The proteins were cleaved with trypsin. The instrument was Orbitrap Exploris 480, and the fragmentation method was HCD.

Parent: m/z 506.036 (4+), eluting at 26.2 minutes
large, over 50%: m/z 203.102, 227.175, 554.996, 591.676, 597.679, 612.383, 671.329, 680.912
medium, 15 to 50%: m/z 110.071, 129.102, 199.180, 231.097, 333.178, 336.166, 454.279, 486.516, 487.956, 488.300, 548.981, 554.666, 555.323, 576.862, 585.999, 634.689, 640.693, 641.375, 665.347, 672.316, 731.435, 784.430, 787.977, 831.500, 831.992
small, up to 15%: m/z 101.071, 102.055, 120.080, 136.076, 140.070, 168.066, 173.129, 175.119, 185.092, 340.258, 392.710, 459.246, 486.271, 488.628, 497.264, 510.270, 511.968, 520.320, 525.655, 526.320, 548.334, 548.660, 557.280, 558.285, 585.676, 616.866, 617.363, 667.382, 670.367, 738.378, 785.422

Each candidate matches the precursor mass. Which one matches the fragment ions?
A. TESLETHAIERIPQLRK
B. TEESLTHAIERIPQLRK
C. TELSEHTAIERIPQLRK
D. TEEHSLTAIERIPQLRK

Pick B, TEESLTHAIERIPQLRK.

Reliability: confident
Peaks accounted for: immonium Q at 101.071, immonium E at 102.055, immonium H at 110.071, y1-H2O at 129.102, a2 at 203.102, b2 at 231.097, y11+++ at 454.279, y12+++ at 487.956, y8++ at 520.320, y13+++ at 525.655, y14+++ at 554.666, y14+++ M+1 at 554.996, y9++ at 576.862, y15+++ at 597.679, y10++ at 612.383, y16+++ at 640.693, y11++ at 680.912, y12++ at 731.435, y13++ at 787.977, y14++ at 831.500